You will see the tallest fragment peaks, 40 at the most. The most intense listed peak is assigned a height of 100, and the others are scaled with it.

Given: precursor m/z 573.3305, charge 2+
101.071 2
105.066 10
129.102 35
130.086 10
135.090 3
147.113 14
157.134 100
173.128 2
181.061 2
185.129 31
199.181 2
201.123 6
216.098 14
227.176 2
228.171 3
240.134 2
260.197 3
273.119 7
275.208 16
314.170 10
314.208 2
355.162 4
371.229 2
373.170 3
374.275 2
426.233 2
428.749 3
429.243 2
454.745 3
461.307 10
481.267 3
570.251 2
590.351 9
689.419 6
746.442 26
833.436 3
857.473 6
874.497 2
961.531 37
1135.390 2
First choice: AISQGVESVKK
Posterior probability: 0.99
Chemical formula: C49H88N14O17; Theoretical neutral mass: 1144.6452 Da; Explained intensity: 86%; Backbone bonds with an ion: 9 of 10; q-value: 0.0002; Neutral mass: 1144.646 Da; Order not fixed by the main ion series: A1-I2
Explained peaks: 101.071 Q immonium; 129.102 y1-18; 130.086 y1-17; 147.113 y1; 157.134 a2; 173.128 internal IS-28; 185.129 b2; 201.123 internal IS; 216.098 internal SQ; 228.171 internal VK; 273.119 internal SQG; 275.208 y2; 373.170 internal GVES; 374.275 y3; 428.749 y8-18^2; 429.243 y8-17^2; 461.307 y4; 481.267 y9^2; 590.351 y5; 689.419 y6; 746.442 y7; 857.473 y8-17; 874.497 y8; 961.531 y9

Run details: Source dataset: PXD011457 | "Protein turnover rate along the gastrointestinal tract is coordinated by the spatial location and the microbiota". The sample analysed here came from Mus musculus. Experimental condition: fraction: SAX fraction pH 11. Protease: trypsin. MS/MS fragmentation: HCD.